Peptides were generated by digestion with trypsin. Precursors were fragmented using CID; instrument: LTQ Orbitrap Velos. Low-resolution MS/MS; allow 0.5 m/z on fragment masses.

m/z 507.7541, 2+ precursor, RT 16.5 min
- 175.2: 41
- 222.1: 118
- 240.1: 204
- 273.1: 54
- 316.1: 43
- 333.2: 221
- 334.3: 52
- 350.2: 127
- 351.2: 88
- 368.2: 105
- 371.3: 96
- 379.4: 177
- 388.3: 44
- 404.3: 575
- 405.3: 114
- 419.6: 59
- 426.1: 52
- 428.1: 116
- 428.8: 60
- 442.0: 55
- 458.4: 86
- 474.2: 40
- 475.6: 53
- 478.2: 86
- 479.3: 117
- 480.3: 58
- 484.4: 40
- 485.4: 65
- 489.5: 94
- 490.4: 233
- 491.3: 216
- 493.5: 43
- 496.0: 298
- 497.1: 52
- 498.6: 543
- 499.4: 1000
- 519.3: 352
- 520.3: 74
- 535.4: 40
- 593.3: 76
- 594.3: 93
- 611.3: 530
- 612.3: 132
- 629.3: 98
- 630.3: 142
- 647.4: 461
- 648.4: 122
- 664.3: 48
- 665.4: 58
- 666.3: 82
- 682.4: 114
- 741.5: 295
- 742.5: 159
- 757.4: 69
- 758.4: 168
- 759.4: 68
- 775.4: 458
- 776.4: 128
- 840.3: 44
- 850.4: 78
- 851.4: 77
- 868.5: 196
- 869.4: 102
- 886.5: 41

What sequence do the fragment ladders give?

The precursor, m/z 507.7541 with charge state 2+, has neutral mass 1013.494 Da.

Series: y; read from: C-terminus; start: water plus a proton (19.018):
y2 333.2: +314.2 = tentatively K/Q + W, order unknown
y3 404.3: +71.1 = A
y4 519.3: +115.0 = D
y5 647.4: +128.1 = K/Q
y6 775.4: +128.0 = K/Q
What remains between the final y ion and the whole peptide (MH+)? 239.1 = a gap that this step does not resolve

From the N-terminus, the b series, with one proton (1.007) as its origin:
b ion 240.1: +239.1 = a gap that this step does not resolve
b ion 368.2: +128.1 = K/Q
b ion 611.3: +243.1 = tentatively D + K/Q, or E + N, or G + W, or R + S, order unknown
b ion 682.4: +71.1 = A
b ion 868.5: +186.1 = W
MH+ less water exceeds the last b ion by 128.0, corresponding to K/Q

These singly charged ions give only part of the sequence: [239.1](K/Q)(K/Q)DAW(K/Q).

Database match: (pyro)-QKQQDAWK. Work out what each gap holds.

- (pyro)-QK: calculated 239.127, observed 239.1
The peptide's calculated mass is 1013.493 Da.

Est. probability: 99%
Ion assignments: 333.2 = y2, 404.3 = y3, 519.3 = y4, 647.4 = y5, 775.4 = y6, 388.3 = y6²⁺, 240.1 = b2, 368.2 = b3, 611.3 = b5, 682.4 = b6, 868.5 = b7, 316.1 = y2-NH3, 630.3 = y5-NH3, 757.4 = y6-H2O, 758.4 = y6-NH3, 886.5 = y7-NH3, 222.1 = b2-H2O, 350.2 = b3-H2O, 478.2 = b4-H2O, 479.3 = b4-NH3, 593.3 = b5-H2O, 594.3 = b5-NH3, 664.3 = b6-H2O, 665.4 = b6-NH3, 850.4 = b7-H2O, 498.6 = prec-H2O²⁺, 405.3 = y3 13C, 520.3 = y4 13C, 612.3 = b5 13C, 648.4 = y5 13C, 759.4 = y6-NH3 13C, 776.4 = y6 13C, 869.4 = b7 13C